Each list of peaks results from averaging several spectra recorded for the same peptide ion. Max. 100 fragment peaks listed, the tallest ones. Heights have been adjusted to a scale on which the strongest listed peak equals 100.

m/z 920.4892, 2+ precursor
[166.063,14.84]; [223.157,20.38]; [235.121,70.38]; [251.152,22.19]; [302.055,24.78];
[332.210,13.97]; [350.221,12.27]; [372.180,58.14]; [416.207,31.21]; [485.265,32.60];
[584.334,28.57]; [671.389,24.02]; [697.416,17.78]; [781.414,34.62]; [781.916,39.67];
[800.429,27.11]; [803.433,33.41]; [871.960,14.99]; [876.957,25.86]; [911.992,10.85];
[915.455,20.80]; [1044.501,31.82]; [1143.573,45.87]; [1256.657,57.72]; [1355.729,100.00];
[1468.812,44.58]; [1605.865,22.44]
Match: PHHIVIVEDEPVTQAR (prob. 99%)
Molecular formula: C81H130N24O25
Cleavages seen: 10 of 15
Source protein: TorCAD operon transcriptional regulatory protein TorR (torR, P38684)
Location: 2-17
Taxon: Escherichia coli
Order not fixed by the main ion series: P11-R16
Assigned peaks:
m/z 223.157: int. HI-28
m/z 235.121: b2
m/z 251.152: int. HI
m/z 350.221: int. HIV
m/z 372.180: b3
m/z 485.265: b4
m/z 584.334: b5
m/z 671.389: y6
m/z 697.416: b6
m/z 800.429: y7
m/z 803.433: y14^2+
m/z 871.960: y15^2+
m/z 911.992: parent-17^2+
m/z 915.455: y8
m/z 1044.501: y9
m/z 1143.573: y10
m/z 1256.657: y11
m/z 1355.729: y12
m/z 1468.812: y13
m/z 1605.865: y14

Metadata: Origin (species): Escherichia coli. For these spectra the fragmentation method was HCD.